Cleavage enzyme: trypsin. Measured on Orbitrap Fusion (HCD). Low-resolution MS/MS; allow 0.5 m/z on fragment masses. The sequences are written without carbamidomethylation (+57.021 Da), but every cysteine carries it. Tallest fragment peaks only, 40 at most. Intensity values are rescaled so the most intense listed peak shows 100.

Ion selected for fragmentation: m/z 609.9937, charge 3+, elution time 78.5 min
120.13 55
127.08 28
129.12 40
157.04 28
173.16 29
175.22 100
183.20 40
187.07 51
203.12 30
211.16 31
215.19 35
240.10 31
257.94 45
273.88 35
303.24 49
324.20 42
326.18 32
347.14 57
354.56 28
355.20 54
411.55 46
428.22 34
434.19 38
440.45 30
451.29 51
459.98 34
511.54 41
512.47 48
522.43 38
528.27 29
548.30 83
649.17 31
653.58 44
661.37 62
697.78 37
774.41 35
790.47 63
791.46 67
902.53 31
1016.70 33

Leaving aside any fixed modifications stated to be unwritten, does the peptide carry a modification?
No reportable modification.

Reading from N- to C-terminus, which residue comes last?
Arginine, i.e. R.

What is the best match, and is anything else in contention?
LTDPLIVSAQELNMQR
How sure: confident

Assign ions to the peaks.
175.22	y1
303.24	y2
434.19	y3
548.30	y4
661.37	y5
790.47	y6
215.19	b2
653.58	b6
697.78	b13++

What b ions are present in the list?
b2, b6 and b13.